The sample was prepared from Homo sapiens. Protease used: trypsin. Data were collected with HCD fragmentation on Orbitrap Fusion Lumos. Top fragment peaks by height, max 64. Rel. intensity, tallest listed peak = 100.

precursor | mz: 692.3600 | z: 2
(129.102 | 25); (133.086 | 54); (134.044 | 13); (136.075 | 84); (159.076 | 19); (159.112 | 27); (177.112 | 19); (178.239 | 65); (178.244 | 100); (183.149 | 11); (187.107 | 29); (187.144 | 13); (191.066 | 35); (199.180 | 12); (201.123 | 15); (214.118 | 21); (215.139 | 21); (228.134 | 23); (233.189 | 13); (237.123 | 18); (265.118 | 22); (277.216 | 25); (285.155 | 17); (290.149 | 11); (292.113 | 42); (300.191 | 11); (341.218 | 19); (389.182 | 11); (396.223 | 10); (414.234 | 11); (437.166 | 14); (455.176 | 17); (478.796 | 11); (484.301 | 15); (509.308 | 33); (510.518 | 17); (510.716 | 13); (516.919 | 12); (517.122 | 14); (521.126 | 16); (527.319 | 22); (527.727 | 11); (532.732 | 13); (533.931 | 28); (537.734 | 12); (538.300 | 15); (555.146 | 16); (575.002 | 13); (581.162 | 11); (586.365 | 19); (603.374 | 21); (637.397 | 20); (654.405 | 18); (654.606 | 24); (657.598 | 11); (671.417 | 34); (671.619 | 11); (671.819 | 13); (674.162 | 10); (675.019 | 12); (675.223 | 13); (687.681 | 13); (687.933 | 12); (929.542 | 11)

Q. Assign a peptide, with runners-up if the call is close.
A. SVINLLFAAYTGD (prob. 99%)

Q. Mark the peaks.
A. 134.044: y1 | 136.075: imm Y | 159.112: a2 | 187.107: b2 | 191.066: y2 | 290.149: int. FAA | 292.113: y3 | 300.191: b3 | 341.218: int. INL | 396.223: b4-H2O | 414.234: b4 | 437.166: y4-H2O | 455.176: y4 | 509.308: b5-H2O | 527.319: b5 | 929.542: b9

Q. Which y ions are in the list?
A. y1, y2, y3 and y4.

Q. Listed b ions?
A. b2, b3, b4, b5 and b9.